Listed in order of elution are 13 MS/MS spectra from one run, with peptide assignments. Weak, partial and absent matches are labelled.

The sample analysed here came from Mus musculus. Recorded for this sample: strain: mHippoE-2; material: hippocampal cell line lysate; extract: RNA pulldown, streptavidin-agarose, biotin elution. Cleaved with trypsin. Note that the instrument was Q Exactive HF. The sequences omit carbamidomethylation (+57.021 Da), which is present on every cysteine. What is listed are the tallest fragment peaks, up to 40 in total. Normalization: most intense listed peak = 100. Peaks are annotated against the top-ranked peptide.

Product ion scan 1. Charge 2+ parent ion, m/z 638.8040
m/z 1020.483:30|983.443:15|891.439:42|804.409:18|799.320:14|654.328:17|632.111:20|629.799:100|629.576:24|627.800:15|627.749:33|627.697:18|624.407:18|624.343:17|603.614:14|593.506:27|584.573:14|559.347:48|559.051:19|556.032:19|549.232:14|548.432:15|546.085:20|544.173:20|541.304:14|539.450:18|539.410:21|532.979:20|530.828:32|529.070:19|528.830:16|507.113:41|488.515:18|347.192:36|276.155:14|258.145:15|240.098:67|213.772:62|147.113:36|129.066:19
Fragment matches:
- 147.11: y1
- 240.10: b2-NH3
- 258.15: y2-H2O
- 276.16: y2
- 347.19: y3
- 629.80: precursor-H2O++
- 799.32: b7-H2O
- 804.41: y7
- 891.44: y8
- 983.44: b9-H2O
- 1020.48: y9
What it could be: {"QQESSEQLAEK": "99%"}
PTMs: none
Intensity explained: 37%
Cleavages seen: 6 of 10
Neutral mass: 1275.593 Da
Order not shown by the fragments: S5-L8

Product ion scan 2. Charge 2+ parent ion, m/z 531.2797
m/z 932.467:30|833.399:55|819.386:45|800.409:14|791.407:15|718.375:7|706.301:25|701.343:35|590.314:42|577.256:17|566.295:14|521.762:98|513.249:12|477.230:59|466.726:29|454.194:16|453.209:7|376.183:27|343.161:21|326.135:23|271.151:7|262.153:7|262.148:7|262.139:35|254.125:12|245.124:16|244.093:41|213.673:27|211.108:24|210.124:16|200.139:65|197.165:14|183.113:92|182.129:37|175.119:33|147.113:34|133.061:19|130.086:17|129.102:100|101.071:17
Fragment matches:
- 175.12: y1
- 245.12: y2-NH3
- 254.13: b2-NH3
- 262.15: y2
- 271.15: b2
- 701.34: b6
- 791.41: y7
- 800.41: b7
What it could be: {"NRAEMVVSR": "90%"}
PTMs: none
Intensity explained: 12%
Cleavages seen: 4 of 8
Neutral mass: 1060.545 Da
Order not shown by the fragments: N1-R2, A3-V6
Another precursor seems to contribute: QVDQLTNDK (2+, m/z 530.77): y1 147.11, y2 262.14, b3 343.16, y3 376.18, y4 477.23, y5 590.31, y6 718.38, y7 833.40, y8 932.47

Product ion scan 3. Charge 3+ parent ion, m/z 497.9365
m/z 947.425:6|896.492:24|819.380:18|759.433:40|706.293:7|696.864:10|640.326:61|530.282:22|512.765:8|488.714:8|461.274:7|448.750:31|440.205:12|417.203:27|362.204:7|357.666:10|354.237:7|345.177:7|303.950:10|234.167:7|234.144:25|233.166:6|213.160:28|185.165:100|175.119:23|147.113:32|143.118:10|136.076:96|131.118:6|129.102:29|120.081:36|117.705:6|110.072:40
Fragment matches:
- 110.07: imm(H)
- 129.10: y1-H2O
- 136.08: imm(Y)
- 147.11: y1
- 185.17: a2
- 213.16: b2
- 234.14: y2
- 345.18: y3-NH3
- 362.20: y3
- 448.75: y8++
- 461.27: y4
- 530.28: y9++
- 640.33: y11++
- 696.86: y12++
- 759.43: y7
- 896.49: y8
What it could be: {"VLGYYHGQIVQSK": "99%"}
PTMs: none
Intensity explained: 73%
Cleavages seen: 9 of 12
Neutral mass: 1490.788 Da
Order not shown by the fragments: G3-Y4, G7-I9

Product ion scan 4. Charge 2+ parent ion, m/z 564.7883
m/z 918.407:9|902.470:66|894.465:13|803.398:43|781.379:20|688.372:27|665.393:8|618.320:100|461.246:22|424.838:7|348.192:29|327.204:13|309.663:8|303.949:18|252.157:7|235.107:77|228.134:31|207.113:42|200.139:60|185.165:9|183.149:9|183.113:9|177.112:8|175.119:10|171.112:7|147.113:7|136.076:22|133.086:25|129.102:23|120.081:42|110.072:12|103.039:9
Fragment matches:
- 120.08: imm(F)
- 136.08: imm(Y)
- 175.12: y1
- 207.11: a2
- 235.11: b2
- 309.66: y6++
- 348.19: b3
- 618.32: y6
- 781.38: y7
- 894.47: y8
What it could be: {"SFLYPGTSTR": "90%"}
PTMs: none
Intensity explained: 46%
Cleavages seen: 4 of 9
Neutral mass: 1127.562 Da
Order not shown by the fragments: S1-F2, P5-T9
Another precursor seems to contribute: NLVDNITGQR (2+, m/z 565.30): b2 228.13, b3 327.20, y4 461.25, y6 688.37, y7 803.40, y8 902.47

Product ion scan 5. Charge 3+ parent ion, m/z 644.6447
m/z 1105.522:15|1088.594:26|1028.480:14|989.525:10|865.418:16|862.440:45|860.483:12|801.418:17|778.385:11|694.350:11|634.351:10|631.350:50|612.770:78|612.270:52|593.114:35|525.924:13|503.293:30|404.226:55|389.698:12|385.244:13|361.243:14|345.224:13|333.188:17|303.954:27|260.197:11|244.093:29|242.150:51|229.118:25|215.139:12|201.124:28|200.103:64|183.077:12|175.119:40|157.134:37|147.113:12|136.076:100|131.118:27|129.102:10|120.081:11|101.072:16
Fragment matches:
- 101.07: imm(Q)
- 136.08: imm(Y)
- 175.12: y1
- 242.15: b2
- 333.19: y3
- 389.70: y7++
- 404.23: y4
- 503.29: y5
- 631.35: y6
- 778.39: y7
- 801.42: y8-CH4SO
- 865.42: y8
- 1028.48: y9
What it could be: {"LQYVEDGVYSM(ox)QVASAR": "99%"}
PTMs: oxidation on M11
Intensity explained: 40%
Cleavages seen: 9 of 16
Neutral mass: 1930.912 Da
Order not shown by the fragments: L1-Q2, Y3-V8, S15-A16

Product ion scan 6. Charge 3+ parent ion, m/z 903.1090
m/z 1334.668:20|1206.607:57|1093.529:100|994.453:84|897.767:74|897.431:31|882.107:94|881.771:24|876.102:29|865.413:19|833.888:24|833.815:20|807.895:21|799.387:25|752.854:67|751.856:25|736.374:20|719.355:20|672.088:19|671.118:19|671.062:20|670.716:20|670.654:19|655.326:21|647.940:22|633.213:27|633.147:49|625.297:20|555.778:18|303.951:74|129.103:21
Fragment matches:
- 625.30: b5-NH3
- 719.36: y6-NH3
- 736.37: y6
- 799.39: b13-NH3++
- 807.90: b13++
- 865.41: y7
- 881.77: precursor-CH4SO+++
- 897.43: precursor-NH3+++
- 897.77: precursor-NH3+++ isotope
- 994.45: y8
- 1093.53: y9
- 1206.61: y10
- 1334.67: y11
What it could be: {"RLQEDKEQM(ox)AQQLVEETQGFQR": "90%"}
PTMs: oxidation on M9
Intensity explained: 47%
Cleavages seen: 6 of 21
Neutral mass: 2706.305 Da
Order not shown by the fragments: R1-Q11, T17-R22

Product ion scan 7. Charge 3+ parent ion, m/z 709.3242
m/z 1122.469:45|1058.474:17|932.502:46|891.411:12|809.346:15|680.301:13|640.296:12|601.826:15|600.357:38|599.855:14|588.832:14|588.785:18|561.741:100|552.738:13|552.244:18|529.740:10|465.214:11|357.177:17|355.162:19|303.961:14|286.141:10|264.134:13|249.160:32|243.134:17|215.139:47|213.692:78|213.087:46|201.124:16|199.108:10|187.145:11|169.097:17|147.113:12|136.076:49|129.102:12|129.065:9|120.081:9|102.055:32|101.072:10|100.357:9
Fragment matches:
- 101.07: imm(Q)
- 102.06: imm(E)
- 129.10: y1-H2O
- 136.08: imm(Y)
- 147.11: y1
- 201.12: a2
- 357.18: b3
- 465.21: y4
- 529.74: y10-CH4SO++
- 552.24: y5
- 552.74: y10-H2O++
- 561.74: y10++
- 680.30: y6
- 809.35: y7
- 891.41: b7
- 1058.47: y10-CH4SO
- 1122.47: y10
What it could be: {"VEQYLEELPDTEQSGM(ox)NK": "90%"}
PTMs: oxidation on M16
Intensity explained: 45%
Cleavages seen: 8 of 17
Neutral mass: 2124.951 Da
Order not shown by the fragments: V1-Q3, Y4-E7, P9-T11, G15-N17

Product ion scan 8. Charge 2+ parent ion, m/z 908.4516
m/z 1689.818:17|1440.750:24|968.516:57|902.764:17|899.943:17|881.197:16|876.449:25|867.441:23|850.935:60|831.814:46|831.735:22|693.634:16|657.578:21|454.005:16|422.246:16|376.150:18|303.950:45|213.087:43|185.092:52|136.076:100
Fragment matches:
- 136.08: imm(Y)
- 185.09: a2
- 213.09: b2
- 376.15: b3
- 422.25: y3
- 850.94: y15++
- 876.45: precursor-CH4SO++
- 899.94: precursor-NH3++
- 968.52: y8
- 1440.75: y13
What it could be: {"DPYSGNTISLFQAM(ox)KK": "90%"}
PTMs: oxidation on M14
Intensity explained: 63%
Cleavages seen: 5 of 15
Neutral mass: 1814.889 Da
Order not shown by the fragments: S4-I8, S9-A13, M14-K16

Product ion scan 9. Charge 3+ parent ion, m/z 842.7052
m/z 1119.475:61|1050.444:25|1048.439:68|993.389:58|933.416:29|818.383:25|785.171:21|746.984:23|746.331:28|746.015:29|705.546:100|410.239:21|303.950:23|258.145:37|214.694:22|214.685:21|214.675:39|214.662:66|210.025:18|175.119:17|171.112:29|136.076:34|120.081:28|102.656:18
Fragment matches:
- 120.08: imm(F)
- 136.08: imm(Y)
- 171.11: b2
- 175.12: y1
- 258.15: b3
- 410.24: b5-H2O
- 818.38: y7
- 933.42: y8
- 993.39: y18++
- 1048.44: y9
- 1119.48: y10
What it could be: {"IGSLGLGTGEDEDYADDFNSASHR": "90%"}
PTMs: none
Intensity explained: 48%
Cleavages seen: 8 of 23
Neutral mass: 2525.094 Da
Order not shown by the fragments: I1-G2, L4-L6, G7-Y14, F18-H23

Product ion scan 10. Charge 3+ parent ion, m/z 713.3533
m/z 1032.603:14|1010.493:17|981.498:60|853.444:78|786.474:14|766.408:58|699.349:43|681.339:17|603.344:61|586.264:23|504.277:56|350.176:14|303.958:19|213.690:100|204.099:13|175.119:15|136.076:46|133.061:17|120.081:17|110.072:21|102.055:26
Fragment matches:
- 102.06: imm(E)
- 110.07: imm(H)
- 136.08: imm(Y)
- 175.12: y1
- 350.18: b6++
- 504.28: y4
- 586.26: b5
- 603.34: y5
- 681.34: b6-H2O
- 699.35: b6
- 766.41: y6
- 853.44: y7
- 981.50: y8
- 1010.49: b9-H2O
What it could be: {"HVTM(ox)TLLDTEQSYVESLR": "90%"}
PTMs: oxidation on M4
Intensity explained: 73%
Cleavages seen: 8 of 17
Neutral mass: 2137.038 Da
Order not shown by the fragments: H1-T5, L7-E10, E15-L17

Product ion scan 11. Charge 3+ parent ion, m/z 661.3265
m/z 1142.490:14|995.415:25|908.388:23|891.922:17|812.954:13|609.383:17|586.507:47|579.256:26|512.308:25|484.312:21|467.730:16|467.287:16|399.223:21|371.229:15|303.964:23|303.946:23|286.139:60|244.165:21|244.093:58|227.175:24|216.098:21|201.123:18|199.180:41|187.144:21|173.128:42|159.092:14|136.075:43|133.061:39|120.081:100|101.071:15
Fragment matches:
- 101.07: imm(Q)
- 120.08: imm(F)
- 286.14: b3
- 371.23: a4
- 399.22: b4
- 484.31: a5
- 512.31: b5
- 579.26: y4
- 908.39: y8
- 995.42: y9
- 1142.49: y10
What it could be: {"LGDLLISQFSGSNAEQM(ox)R": "90%"}
PTMs: oxidation on M17
Intensity explained: 40%
Cleavages seen: 7 of 17
Neutral mass: 1980.958 Da
Order not shown by the fragments: L1-D3, I6-Q8, G11-A14, E15-R18

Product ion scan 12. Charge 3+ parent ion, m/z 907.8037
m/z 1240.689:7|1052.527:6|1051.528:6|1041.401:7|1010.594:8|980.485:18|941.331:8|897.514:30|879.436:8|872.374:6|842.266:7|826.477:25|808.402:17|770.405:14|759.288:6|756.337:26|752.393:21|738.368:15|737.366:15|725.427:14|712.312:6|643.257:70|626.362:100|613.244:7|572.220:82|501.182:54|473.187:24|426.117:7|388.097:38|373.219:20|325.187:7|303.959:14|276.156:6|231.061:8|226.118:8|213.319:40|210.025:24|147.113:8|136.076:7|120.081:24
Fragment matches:
- 325.19: internal PQV
- 373.22: y3
- 473.19: internal EEDV
- 613.24: internal PAAEED
- 626.36: y6
- 725.43: y7
- 752.39: b8-H2O
- 770.41: b8
- 826.48: y8
- 897.51: y9
- 1010.59: y10
- 1240.69: y12
What it could be: {"ATPQVSSVPAAEEDVTEIATVPGVPTR": "90%"}
PTMs: none
Intensity explained: 34%
Cleavages seen: 8 of 26
Neutral mass: 2720.389 Da
Order not shown by the fragments: A1-V8, P9-V15, T16-E17, P22-V24, P25-R27

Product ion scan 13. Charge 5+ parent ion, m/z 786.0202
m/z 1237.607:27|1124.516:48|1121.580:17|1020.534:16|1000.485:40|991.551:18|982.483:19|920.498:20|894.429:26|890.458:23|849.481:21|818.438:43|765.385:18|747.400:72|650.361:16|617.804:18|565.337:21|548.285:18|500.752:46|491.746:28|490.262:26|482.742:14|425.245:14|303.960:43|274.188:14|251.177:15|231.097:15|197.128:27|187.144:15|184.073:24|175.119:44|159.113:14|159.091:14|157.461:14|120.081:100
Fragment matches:
- 175.12: y1
- 197.13: internal PV
- 274.19: y2
- 490.26: y4
- 491.75: b10-H2O++
- 500.75: b10++
- 548.29: b11-H2O++
- 565.34: internal PVAPTV
- 747.40: y7
- 818.44: y8
- 982.48: b10-H2O
- 1020.53: y10
- 1121.58: y11
What it could be: {"EKDSAPTAVTIPVAPTVVNAAAPSTTTLTTTTAGTVSEVR": "60%"}
Neutral mass: 3925.065 Da